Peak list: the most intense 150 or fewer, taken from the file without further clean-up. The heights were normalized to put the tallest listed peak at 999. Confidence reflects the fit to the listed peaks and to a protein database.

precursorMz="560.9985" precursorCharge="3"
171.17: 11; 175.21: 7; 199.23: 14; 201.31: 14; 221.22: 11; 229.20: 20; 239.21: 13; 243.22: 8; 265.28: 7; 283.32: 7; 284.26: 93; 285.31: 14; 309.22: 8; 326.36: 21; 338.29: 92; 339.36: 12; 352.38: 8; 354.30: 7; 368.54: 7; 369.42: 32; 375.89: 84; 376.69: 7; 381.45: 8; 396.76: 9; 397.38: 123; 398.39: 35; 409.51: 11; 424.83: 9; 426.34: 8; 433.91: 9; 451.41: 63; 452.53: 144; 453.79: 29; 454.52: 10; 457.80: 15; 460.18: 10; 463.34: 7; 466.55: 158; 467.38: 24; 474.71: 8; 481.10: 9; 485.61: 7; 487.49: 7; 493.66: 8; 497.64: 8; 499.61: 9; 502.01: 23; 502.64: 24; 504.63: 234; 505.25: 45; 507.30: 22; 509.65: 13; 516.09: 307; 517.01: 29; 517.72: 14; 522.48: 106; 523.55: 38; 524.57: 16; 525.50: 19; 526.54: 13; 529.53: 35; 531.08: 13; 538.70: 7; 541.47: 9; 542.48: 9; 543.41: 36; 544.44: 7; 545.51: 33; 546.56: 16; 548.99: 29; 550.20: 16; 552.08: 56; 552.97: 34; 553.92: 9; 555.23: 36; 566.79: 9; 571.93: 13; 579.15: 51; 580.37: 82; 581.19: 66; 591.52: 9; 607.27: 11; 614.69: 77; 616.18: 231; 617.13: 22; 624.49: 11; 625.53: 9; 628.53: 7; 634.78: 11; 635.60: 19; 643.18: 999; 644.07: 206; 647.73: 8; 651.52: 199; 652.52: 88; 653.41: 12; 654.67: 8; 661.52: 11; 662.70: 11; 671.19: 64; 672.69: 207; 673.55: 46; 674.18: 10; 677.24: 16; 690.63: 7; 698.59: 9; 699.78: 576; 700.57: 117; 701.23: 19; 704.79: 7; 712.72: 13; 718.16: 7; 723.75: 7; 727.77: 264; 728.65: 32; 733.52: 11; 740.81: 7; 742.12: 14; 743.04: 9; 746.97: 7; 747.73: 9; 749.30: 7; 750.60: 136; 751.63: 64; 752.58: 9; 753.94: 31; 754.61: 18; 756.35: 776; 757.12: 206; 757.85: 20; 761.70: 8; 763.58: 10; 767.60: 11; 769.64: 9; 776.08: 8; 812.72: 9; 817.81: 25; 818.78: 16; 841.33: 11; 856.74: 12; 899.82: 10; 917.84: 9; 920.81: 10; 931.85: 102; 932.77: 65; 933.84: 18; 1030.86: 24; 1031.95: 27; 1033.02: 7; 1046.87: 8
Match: GILLGAVHGLVEALYR
P(correct): 0.99
Lower-ranked matches: none in contention
Mods: none | Molecular formula: C78H129N21O20 | Explained intensity: 66% | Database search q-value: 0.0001 | Source protein: Ketol-acid reductoisomerase, chloroplastic (SELMODRAFT_157966, D8SSR5) | Location: 244-259 | Species: Selaginella moellendorffii | Measured neutral mass: 1679.974 Da | Order not shown by the fragments: G1-I2, H8-L10, Y15-R16
Assignments: 284.26 [b3] | 326.36 [y5²⁺] | 338.29 [y2] | 369.42 [a4] | 375.89 [y6²⁺] | 397.38 [b4] | 398.39 [b4 M+1] | 451.41 [y3] | 466.55 [b10²⁺] | 504.63 [y14³⁺] | 516.09 [b11²⁺] | 522.48 [y4] | 523.55 [y4 M+1] | 529.53 [y9²⁺] | 579.15 [y10²⁺] | 580.37 [b12²⁺] | 614.69 [y11²⁺] | 616.18 [b13²⁺] | 643.18 [y12²⁺] | 651.52 [y5] | 652.52 [y5 M+1] | 672.69 [b14²⁺] | 699.78 [y13²⁺] | 750.60 [y6] | 751.63 [y6 M+1] | 756.35 [y14²⁺] | 931.85 [b10] | 932.77 [b10 M+1] | 1030.86 [b11]

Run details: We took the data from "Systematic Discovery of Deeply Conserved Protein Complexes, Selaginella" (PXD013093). Origin (species): Selaginella moellendorffii. Conditions of this sample: run type: fraction series; material: green tissue; extract: native protein extract, size exclusion chromatography; fraction: SEC fraction 26. Cleavage enzyme: trypsin. The instrument in this experiment was Orbitrap Fusion Lumos. Expect fragment mass errors of up to 0.5 m/z.